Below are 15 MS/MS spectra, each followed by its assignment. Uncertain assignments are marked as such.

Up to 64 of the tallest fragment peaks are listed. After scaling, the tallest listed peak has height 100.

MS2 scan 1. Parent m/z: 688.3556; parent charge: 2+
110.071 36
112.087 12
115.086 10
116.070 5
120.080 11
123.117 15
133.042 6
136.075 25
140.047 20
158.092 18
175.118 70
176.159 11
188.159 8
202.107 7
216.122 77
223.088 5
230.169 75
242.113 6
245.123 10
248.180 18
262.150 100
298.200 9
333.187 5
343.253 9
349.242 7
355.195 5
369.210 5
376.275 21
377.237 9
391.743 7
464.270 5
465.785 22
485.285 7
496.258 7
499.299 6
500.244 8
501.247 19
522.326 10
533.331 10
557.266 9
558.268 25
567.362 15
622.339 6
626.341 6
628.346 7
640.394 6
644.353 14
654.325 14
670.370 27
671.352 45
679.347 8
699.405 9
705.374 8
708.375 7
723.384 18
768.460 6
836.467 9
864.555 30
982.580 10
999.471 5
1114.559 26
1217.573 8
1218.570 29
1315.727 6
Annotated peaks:
112.087,imm R-NH3
120.080,imm F
136.075,imm Y
158.092,y(1)-NH3
175.118,y(1)
230.169,intact tag
245.123,y(2)-NH3
262.150,y(2)
349.242,a(1)
377.237,b(1)
464.270,b(2)
500.244,y(9)^2+
622.339,b(4)
679.347,precursor-H2O^2+
705.374,b(5)-H2O
723.384,b(5)
836.467,b(6)
999.471,y(9)
1114.559,b(8)
Ranked matches:
#1 [TMT6plex]-FSASTIYDSR - fairly high
Molecular formula: C58[13C]4H95N14[15N]O20
Protein: F5/8 type C domain-containing protein (NEMVEDRAFT_v1g87905, A7RNU3)
Residues: 9-18

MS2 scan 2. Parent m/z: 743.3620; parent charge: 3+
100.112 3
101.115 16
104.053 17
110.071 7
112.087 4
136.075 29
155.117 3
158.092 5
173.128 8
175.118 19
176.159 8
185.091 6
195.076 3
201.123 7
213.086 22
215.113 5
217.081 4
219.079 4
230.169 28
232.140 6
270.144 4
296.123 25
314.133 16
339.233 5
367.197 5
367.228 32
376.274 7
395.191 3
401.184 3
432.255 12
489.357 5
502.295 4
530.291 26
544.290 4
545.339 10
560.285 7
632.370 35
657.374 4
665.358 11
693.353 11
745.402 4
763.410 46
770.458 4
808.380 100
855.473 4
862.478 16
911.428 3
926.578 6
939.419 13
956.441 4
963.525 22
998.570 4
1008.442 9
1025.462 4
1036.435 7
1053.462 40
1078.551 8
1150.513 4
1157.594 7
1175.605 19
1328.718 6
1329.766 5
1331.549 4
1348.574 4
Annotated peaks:
104.053,imm M
110.071,imm H
112.087,imm R-NH3
136.075,imm Y
158.092,y(1)-NH3
173.128,int(TV-CO)
175.118,y(1)
185.091,int(PD-CO)
201.123,int(TV)
213.086,int(PD)
215.113,y(2)-NH3
217.081,int(DT)
219.079,int(MS)
230.169,intact tag
232.140,y(2)
296.123,int(PDT-H2O)
314.133,int(PDT)
339.233,a(1)
367.228,b(1)
432.255,y(4)
502.295,a(2)
530.291,b(2)
545.339,y(5)
632.370,y(6)
665.358,a(3)
693.353,b(3)
745.402,y(7)-H2O
763.410,y(7)
808.380,b(4)
862.478,y(8)
911.428,a(5)
939.419,b(5)
963.525,y(9)
1025.462,a(6)
1036.435,b(6)-NH3
1053.462,b(6)
1078.551,y(10)
1150.513,b(7)
1157.594,y(11)-H2O
1175.605,y(11)
1348.574,b(9)-H2O
Ranked matches:
#1 [TMT6plex]-HYYDMNPDTVMSLSLGR - high
Molecular formula: C94[13C]4H151N24[15N]O30S2
Protein: Amidase domain-containing protein (NEMVEDRAFT_v1g216470, A7SRV3)
Residues: 122-138

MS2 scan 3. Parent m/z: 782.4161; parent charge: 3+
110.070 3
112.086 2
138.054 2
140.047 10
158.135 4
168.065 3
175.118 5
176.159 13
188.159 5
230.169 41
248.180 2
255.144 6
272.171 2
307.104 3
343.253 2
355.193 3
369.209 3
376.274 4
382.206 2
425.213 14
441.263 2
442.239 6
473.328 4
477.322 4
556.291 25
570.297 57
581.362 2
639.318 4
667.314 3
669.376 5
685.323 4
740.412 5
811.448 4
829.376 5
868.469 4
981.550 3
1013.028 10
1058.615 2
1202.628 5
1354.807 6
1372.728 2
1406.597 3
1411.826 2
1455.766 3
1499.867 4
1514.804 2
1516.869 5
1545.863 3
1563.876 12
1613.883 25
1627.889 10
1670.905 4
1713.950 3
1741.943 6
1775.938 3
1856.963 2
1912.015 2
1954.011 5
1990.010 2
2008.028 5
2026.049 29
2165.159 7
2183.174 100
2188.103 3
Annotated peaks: none made
Ranked matches: unknown

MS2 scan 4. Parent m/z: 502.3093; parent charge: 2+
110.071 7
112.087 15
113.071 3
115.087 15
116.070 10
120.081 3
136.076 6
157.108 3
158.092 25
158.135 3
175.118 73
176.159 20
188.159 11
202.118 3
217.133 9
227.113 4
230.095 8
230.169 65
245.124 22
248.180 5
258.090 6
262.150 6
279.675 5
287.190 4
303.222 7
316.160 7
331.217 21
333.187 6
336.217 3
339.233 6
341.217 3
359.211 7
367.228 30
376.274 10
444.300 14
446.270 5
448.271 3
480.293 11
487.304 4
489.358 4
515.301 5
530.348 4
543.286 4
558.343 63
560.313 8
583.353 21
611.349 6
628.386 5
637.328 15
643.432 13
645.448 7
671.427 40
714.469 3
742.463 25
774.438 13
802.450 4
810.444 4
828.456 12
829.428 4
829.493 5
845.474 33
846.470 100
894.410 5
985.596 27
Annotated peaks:
112.087,imm R-NH3
157.108,y(1)-H2O
158.092,y(1)-NH3
175.118,y(1)
230.169,intact tag
245.124,y(2)-NH3
262.150,y(2)
303.222,a(1)
316.160,y(3)-NH3
331.217,b(1)
333.187,y(3)
341.217,int(LNL)
444.300,b(2)
446.270,y(4)
530.348,a(3)
543.286,y(5)-NH3
558.343,b(3)
560.313,y(5)
643.432,a(4)
671.427,b(4)
714.469,a(5)
742.463,b(5)
829.493,b(6)
Ranked matches:
#1 [TMT6plex]-TLNLASR - fairly high
Molecular formula: C40[13C]4H79N12[15N]O13

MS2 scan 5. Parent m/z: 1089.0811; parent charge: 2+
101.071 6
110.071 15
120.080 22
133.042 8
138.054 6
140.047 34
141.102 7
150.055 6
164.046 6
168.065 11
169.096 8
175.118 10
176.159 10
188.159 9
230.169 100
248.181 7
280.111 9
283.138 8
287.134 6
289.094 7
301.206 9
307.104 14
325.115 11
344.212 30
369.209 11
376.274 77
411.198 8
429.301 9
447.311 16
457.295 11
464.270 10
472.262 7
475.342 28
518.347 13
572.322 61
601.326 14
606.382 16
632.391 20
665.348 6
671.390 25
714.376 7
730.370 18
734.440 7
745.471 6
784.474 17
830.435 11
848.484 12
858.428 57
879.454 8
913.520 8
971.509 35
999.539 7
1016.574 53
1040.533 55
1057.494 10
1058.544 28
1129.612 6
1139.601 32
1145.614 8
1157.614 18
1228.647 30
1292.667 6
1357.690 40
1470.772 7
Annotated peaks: none made
Ranked matches: unidentified

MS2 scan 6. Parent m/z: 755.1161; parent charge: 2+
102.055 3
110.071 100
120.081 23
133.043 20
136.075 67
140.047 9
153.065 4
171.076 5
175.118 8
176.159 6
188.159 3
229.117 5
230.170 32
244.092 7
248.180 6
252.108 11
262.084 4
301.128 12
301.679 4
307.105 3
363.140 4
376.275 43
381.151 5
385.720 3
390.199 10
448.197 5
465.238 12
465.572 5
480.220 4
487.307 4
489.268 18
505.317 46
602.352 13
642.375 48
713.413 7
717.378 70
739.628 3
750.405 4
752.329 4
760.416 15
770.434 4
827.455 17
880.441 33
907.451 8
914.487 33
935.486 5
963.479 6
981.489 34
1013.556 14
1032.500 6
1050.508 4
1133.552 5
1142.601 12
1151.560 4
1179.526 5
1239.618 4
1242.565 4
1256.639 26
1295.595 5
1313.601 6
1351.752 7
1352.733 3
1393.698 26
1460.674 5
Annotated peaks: none made
Ranked matches: unknown

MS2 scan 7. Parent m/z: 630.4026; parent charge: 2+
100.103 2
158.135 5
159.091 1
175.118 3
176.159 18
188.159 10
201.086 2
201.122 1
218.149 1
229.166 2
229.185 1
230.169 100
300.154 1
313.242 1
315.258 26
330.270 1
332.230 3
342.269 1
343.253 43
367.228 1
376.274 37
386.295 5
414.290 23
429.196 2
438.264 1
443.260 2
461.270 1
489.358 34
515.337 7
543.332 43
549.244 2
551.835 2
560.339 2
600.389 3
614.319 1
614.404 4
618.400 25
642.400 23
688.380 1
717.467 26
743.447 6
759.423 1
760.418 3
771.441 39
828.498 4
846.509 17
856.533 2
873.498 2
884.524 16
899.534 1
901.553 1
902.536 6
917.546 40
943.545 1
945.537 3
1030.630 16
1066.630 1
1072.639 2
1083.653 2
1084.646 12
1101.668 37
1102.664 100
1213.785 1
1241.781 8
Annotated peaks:
201.086,int(AE)
230.169,intact tag
300.154,int(AEV)
315.258,a(1)
343.253,b(1)
376.274,y(1)
386.295,a(2)
414.290,b(2)
429.196,int(AEVE)
489.358,y(2)
515.337,a(3)
543.332,b(3)
600.389,y(3)-H2O
614.404,a(4)
618.400,y(3)
642.400,b(4)
717.467,y(4)
743.447,a(5)
771.441,b(5)
828.498,y(5)-H2O
846.509,y(5)
856.533,a(6)
884.524,b(6)
899.534,y(6)-H2O
917.546,y(6)
Ranked matches:
#1 [TMT6plex]-LAEVELK[TMT6plex] - fairly high
Molecular formula: C52[13C]8H104N10[15N]2O16
Protein: Tropomyosin (NEMVEDRAFT_v1g210012, A7SC63)
Residues: 126-132

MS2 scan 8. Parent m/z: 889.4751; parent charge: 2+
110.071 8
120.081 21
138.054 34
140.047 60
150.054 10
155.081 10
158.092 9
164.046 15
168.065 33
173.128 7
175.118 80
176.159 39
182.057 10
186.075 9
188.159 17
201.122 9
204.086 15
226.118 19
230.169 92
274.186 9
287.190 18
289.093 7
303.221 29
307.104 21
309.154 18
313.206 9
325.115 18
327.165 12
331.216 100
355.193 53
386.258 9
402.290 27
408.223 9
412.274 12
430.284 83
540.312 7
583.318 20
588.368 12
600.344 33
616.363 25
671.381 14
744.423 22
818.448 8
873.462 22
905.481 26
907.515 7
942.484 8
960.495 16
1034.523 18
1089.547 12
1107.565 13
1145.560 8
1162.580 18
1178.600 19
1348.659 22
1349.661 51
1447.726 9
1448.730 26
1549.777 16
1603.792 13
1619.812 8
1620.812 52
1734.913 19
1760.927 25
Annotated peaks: none made
Ranked matches: no confident match

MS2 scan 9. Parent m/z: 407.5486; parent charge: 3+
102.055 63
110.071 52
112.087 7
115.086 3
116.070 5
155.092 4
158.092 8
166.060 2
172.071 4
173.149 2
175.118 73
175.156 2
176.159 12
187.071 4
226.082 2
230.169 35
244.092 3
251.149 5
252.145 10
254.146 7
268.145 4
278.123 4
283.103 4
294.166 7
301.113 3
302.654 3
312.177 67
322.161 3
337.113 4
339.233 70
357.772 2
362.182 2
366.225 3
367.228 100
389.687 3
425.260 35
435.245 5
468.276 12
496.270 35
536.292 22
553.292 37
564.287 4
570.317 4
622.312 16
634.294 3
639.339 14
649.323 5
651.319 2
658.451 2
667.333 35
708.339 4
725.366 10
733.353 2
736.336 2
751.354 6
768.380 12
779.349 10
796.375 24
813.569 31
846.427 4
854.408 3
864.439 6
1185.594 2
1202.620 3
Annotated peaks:
102.055,imm E
110.071,imm H
112.087,imm R-NH3
158.092,y(1)-NH3
172.071,int(GN)
175.118,y(1)
187.071,int(EG)
226.082,int(NE-H2O)
230.169,intact tag
244.092,int(NE)
251.149,int(IH)
268.145,b(3)-H2O^2+
283.103,int(EGN-H2O)
294.166,y(2)-H2O
301.113,int(EGN)
312.177,y(2)
339.233,a(1)
367.228,b(1)
389.687,b(5)-H2O^2+
425.260,y(3)
468.276,a(2)
496.270,b(2)
536.292,y(4)-H2O
553.292,b(3)
639.339,a(4)
649.323,b(4)-H2O
651.319,y(5)-NH3
667.333,b(4)
708.339,y(6)-NH3
725.366,y(6)
768.380,a(5)
779.349,b(5)-NH3
796.375,b(5)
854.408,y(7)
Ranked matches:
#1 [TMT6plex]-HEGNEIHR - high
Molecular formula: C48[13C]4H82N17[15N]O16
Protein: Peptidase S1 domain-containing protein (NEMVEDRAFT_v1g85993, A7RLC0)
Residues: 83-90

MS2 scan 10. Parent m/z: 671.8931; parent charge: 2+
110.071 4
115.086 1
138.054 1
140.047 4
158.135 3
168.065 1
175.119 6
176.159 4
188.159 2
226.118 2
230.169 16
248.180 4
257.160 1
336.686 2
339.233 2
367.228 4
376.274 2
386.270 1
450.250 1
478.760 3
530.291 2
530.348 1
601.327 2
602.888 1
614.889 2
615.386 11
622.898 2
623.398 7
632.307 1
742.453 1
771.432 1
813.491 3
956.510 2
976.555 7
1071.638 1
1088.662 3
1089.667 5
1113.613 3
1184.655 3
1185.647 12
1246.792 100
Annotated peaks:
110.071,imm H
175.119,y(1)
230.169,intact tag
257.160,y(2)-NH3
339.233,a(1)
367.228,b(1)
450.250,b(6)^2+
478.760,b(7)^2+
530.291,b(2)
601.327,b(3)
742.453,y(7)
771.432,b(5)
813.491,y(8)
956.510,b(7)
976.555,y(9)
Ranked matches:
#1 [TMT6plex]-HYAAVQGIVR - fairly high
Molecular formula: C58[13C]4H100N17[15N]O15
Protein: Gamma-glutamyltransferase (NEMVEDRAFT_v1g202733, A7RVG4)
Residues: 549-558

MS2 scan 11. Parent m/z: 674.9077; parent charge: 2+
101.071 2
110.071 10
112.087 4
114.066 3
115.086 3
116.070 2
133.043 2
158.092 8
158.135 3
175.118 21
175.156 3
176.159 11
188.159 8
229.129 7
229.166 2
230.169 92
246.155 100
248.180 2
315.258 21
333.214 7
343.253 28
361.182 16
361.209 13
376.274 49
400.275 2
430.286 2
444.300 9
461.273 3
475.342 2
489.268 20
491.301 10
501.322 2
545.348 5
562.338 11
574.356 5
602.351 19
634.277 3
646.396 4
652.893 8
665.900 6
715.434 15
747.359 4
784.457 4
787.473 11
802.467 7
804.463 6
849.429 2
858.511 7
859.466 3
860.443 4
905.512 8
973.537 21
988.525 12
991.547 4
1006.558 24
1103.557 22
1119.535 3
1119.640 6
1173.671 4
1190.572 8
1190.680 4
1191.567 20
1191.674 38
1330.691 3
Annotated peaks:
230.169,intact tag
315.258,a(1)
343.253,b(1)
376.274,y(1)
444.300,b(2)
491.301,y(2)
545.348,b(3)
562.338,y(3)
665.900,precursor-H2O^2+
787.473,b(5)
804.463,y(5)
858.511,b(6)
905.512,y(6)
973.537,b(7)
1006.558,y(7)
Ranked matches:
#1 [TMT6plex]-ITTELADK[TMT6plex] - medium

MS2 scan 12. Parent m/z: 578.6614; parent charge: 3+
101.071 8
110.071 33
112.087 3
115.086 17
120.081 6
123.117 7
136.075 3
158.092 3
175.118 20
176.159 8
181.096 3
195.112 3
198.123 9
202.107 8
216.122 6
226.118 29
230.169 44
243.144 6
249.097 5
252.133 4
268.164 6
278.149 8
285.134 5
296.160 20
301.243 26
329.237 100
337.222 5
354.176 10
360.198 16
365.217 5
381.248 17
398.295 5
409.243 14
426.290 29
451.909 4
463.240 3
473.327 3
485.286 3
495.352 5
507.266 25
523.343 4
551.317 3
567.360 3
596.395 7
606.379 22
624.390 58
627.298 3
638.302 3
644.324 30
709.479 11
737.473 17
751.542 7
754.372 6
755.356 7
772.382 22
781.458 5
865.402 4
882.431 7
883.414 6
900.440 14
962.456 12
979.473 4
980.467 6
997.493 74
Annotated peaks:
101.071,imm Q
110.071,imm H
112.087,imm R-NH3
120.081,imm F
158.092,y(1)-NH3
175.118,y(1)
195.112,int(PP)
198.123,int(PQ-CO)
226.118,int(PQ)
230.169,intact tag
278.149,int(PPT-H2O)
285.134,int(HF)
296.160,int(PPT)
301.243,a(1)
329.237,b(1)
354.176,int(PQQ)
360.198,y(3)
398.295,a(2)
409.243,int(PPTI)
426.290,b(2)
495.352,a(3)
507.266,y(4)
523.343,b(3)
596.395,a(4)
606.379,b(4)-H2O
624.390,b(4)
627.298,y(5)-NH3
638.302,int(PQQHF)
644.324,y(5)
709.479,a(5)
737.473,b(5)
755.356,y(6)-NH3
772.382,y(6)
883.414,y(7)-NH3
900.440,y(7)
980.467,y(8)-NH3
997.493,y(8)
Ranked matches:
#1 [TMT6plex]-VPPTIPQQHFGQR - high
Molecular formula: C76[13C]4H125N22[15N]O20
Protein: Dedicator of cytokinesis protein 7 (NEMVEDRAFT_v1g241086, A7RW14)
Residues: 267-279

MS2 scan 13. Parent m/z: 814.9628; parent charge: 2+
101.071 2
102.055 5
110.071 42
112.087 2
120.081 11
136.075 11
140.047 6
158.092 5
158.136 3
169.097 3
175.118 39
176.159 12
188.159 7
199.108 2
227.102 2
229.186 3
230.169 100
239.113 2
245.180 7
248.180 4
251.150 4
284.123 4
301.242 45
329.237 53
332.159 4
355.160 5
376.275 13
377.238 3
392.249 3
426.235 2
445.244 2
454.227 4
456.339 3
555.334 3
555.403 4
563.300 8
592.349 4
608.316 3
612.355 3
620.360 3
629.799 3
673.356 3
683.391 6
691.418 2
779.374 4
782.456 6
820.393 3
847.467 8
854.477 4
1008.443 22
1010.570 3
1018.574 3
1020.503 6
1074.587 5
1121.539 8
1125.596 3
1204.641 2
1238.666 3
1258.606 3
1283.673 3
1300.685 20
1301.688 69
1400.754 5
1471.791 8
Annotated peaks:
102.055,imm E
112.087,imm R-NH3
136.075,imm Y
158.092,y(1)-NH3
175.118,y(1)
230.169,intact tag
284.123,int(PEG)
301.242,a(1)
329.237,b(1)
332.159,int(PAY)
355.160,int(PEGA)
445.244,int(PAYL)
454.227,int(PEGAV)
555.334,b(3)
612.355,b(4)
673.356,int(PAYLLD)
683.391,b(5)
782.456,b(6)
847.467,y(7)
1074.587,y(10)
1283.673,y(12)-NH3
1300.685,y(12)
Ranked matches:
#1 [TMT6plex]-VPEGAVPAYLLDR - medium

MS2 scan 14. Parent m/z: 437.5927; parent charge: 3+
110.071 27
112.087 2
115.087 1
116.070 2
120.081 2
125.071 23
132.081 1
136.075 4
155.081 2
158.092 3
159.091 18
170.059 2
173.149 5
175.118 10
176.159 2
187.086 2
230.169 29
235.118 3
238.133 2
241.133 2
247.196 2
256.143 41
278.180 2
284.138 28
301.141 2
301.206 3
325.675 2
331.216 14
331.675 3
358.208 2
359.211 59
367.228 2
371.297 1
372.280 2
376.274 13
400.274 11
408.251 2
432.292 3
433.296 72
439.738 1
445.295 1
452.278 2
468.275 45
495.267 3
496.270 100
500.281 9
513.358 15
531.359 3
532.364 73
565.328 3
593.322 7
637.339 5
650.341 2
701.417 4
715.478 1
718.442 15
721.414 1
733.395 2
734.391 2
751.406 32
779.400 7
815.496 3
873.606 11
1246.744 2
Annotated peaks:
110.071,imm H
112.087,imm R-NH3
230.169,intact tag
325.675,b(4)^2+
331.216,y(3)^2+
359.211,b(1)
376.274,y(1)
408.251,y(5)^2+
468.275,a(2)
496.270,b(2)
565.328,a(3)
593.322,b(3)
650.341,b(4)
701.417,y(4)-NH3
718.442,y(4)
779.400,b(5)
815.496,y(5)
Ranked matches:
#1 [TMT6plex]-EHPGERK[TMT6plex] - very low

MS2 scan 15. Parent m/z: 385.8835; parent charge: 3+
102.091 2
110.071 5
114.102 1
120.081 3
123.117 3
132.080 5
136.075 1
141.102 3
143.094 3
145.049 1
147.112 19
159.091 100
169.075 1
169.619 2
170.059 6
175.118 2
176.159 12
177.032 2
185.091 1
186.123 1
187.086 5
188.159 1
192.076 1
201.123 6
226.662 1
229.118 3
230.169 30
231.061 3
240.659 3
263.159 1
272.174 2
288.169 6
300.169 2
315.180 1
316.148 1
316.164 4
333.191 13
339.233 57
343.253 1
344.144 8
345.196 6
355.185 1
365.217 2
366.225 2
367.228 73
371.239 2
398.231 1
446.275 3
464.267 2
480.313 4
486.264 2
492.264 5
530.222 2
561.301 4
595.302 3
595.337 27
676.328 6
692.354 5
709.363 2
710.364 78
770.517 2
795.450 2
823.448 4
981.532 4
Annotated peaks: none made
Ranked matches: unidentified

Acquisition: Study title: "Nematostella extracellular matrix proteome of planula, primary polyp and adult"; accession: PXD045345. The sample material stems from Nematostella vectensis. Enzymatic digestion was performed using trypsin. Instrument for these spectra: Q Exactive.